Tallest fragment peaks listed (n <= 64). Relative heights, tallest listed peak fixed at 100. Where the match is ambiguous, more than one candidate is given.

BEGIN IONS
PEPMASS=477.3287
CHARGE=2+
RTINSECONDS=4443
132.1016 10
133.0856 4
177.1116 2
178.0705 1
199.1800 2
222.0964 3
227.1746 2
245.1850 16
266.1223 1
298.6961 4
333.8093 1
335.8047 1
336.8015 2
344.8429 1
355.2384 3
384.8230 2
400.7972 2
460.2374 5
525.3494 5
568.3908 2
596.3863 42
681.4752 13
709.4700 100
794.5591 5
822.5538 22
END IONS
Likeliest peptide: GVRVIAIII
Chance of being right: 0.50
Competing matches: RLLAAALLL (prob. 0.40)
Different peptides fit this precursor.
Precursor neutral mass: 952.643 Da
Explained peaks, assuming the first: 132.1016 (y1) | 227.1746 (y2-H2O) | 245.1850 (y2) | 298.6961 (b6(2+)) | 355.2384 (b7(2+)) | 525.3494 (b5) | 568.3908 (a6) | 596.3863 (b6) | 681.4752 (a7) | 709.4700 (b7) | 794.5591 (a8) | 822.5538 (b8)

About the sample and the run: Origin (species): Homo sapiens. Conditions of this sample: material: tumor tissue; clinical group: clear cell renal cell carcinoma; extract: HLA class I peptides (W6/32 immunoprecipitation). The peptides were measured without protease digestion. Run on LTQ Orbitrap, fragmented with HCD.